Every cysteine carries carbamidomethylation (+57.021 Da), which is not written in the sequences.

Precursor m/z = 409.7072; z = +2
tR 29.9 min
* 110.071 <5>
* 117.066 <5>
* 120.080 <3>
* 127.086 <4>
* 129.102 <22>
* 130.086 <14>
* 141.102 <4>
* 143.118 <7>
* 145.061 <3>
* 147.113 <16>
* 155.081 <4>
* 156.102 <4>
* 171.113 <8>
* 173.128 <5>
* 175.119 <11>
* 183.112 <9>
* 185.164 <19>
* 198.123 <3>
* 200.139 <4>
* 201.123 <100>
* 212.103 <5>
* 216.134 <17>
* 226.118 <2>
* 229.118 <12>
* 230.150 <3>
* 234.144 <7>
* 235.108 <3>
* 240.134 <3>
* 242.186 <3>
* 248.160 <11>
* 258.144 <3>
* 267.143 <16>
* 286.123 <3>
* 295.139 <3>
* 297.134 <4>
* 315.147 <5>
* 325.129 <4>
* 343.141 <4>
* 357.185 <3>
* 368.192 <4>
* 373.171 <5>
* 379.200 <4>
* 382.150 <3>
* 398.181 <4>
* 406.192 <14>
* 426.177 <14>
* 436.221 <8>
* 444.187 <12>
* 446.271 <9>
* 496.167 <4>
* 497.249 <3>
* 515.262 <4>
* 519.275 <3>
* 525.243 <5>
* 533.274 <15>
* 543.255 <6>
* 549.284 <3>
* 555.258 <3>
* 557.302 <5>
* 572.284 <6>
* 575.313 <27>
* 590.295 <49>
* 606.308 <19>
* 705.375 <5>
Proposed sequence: N(deam)LGPGMTK - confident, 99%
Monoisotopic mass: 817.4004 Da; Error: -0.7 ppm; Share of listed intensity explained: 53%; Bonds covered: 6 of 7; Neutral mass: 817.400 Da; Stretches of unproven order: N1-L2
Explained peaks:
  201.123 a2
  590.295 y6
  129.102 y1-H2O
  147.113 y1
  267.143 y5++
  533.274 y5
  130.086 y1-NH3
  229.118 b2
  248.160 y2
  436.221 y4
  171.113 internal LG
  143.118 internal LG-CO
  572.284 y6-H2O
  212.103 internal GPG
  127.086 internal GP-CO
  155.081 internal GP
  343.141 internal GPGM
  379.200 y3
  515.262 y5-H2O
  258.144 a3
  230.150 y2-H2O
  286.123 internal PGM

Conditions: Species: Homo sapiens. Conditions of this sample: clinical group: histologically normal; time: adult; material: platelets; extract: SDS-PAGE gel protein fractionation; method: gel fractionation, LTQ Orbitrap Elite; fraction: 04. Proteolytic enzyme: trypsin. Fragmentation: HCD.